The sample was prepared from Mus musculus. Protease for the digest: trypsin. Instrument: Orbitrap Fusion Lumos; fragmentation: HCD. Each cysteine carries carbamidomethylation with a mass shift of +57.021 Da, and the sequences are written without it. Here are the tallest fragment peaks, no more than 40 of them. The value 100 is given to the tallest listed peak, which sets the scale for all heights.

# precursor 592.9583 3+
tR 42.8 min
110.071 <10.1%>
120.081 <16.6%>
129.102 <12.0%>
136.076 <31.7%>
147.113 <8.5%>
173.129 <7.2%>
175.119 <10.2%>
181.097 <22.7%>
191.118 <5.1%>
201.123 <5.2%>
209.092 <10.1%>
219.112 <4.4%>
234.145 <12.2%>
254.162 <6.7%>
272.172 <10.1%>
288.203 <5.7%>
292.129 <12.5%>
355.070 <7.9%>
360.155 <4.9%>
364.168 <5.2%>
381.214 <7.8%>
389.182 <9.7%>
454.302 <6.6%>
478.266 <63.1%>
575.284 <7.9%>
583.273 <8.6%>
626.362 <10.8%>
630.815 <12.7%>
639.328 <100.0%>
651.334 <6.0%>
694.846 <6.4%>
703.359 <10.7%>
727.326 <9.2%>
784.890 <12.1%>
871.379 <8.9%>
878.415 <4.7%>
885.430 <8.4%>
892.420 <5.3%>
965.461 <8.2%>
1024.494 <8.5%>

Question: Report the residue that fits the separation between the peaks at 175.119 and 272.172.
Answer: The step is 97.053; proline (P) has residue mass 97.053 and matches it.

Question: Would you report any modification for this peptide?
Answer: Yes. Present: cyclisation to pyroglutamate on the N-terminus.

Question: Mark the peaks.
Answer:
mz,ion
175.119,y1 +R
272.172,y2 +P
651.334,y5 +NQH
1024.494,y8 +PFE
639.328,y10 2+ +PR
703.359,y11 2+ +Q
784.890,y12 2+ +Y
209.092,b2 +[-17.0265]-QP
254.162,y2-H2O
630.815,y10-NH3 2+
694.846,y11-NH3 2+
181.097,a2
292.129,int YQ
389.182,int PYQ
110.071,Imm-H
120.081,Imm-F
136.076,Imm-Y

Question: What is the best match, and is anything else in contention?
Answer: [-17.0265]-QPYQPRPFENQHPR
Confidence: 0.99

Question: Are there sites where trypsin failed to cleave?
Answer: No, none.

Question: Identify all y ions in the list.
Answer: y1, y2, y5, y8, y10, y11 and y12.